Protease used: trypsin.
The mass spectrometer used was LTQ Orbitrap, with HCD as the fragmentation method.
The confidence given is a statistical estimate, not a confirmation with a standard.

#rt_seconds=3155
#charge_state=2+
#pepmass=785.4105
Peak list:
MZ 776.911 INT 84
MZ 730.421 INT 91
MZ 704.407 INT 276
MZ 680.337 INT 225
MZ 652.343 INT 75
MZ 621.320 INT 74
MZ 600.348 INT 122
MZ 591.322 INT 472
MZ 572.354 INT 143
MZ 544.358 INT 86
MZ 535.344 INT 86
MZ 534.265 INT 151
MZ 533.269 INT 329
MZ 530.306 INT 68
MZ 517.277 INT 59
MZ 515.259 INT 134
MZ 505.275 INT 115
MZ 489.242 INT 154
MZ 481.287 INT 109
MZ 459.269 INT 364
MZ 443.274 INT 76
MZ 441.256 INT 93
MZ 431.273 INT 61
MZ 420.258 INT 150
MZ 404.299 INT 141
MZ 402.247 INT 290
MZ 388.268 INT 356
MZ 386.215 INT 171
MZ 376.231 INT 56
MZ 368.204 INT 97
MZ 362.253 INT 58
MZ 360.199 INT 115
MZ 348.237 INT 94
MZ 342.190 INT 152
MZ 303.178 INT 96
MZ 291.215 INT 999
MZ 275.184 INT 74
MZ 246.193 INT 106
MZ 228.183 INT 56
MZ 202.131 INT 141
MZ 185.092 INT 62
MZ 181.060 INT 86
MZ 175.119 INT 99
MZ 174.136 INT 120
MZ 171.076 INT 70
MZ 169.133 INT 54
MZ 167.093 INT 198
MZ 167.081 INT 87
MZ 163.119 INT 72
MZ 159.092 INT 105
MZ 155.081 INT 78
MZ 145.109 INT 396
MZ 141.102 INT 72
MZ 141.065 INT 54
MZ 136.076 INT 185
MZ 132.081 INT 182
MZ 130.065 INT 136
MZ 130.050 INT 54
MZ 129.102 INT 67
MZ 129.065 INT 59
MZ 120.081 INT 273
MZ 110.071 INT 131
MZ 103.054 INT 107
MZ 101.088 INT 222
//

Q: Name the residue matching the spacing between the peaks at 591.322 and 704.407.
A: Gap: 113.085 | Match: leucine or isoleucine (L/I) | Residue mass: 113.084

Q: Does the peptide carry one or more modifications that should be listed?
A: Yes (an iTRAQ 4-plex tag on the N-terminus and an iTRAQ 4-plex tag on K11).

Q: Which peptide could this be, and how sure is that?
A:
- (itraq4)-GTTEFWLGNEK(itraq4), probability 99%

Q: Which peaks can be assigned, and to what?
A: 291.22: y1 +K(itraq4) | 420.26: y2 +E | 591.32: y4 +GN | 704.41: y5 +L | 202.13: b1 +(itraq4)-G | 303.18: b2 +T | 533.27: b4 +TE | 680.34: b5 +F | 402.25: y2-H2O | 517.28: y3-NH3 | 386.22: b3-H2O | 515.26: b4-H2O | 174.14: a1 | 275.18: a2 | 376.23: a3 | 505.28: a4 | 652.34: a5 | 120.08: imm(F) | 159.09: imm(W) | 145.11: whole tag

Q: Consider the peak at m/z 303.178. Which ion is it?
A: Ion b2 is the peak at m/z 303.178: the first 2 residues (GT), charge 1+.

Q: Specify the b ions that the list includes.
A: b1, b2, b4 and b5.

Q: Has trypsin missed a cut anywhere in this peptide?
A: There are none.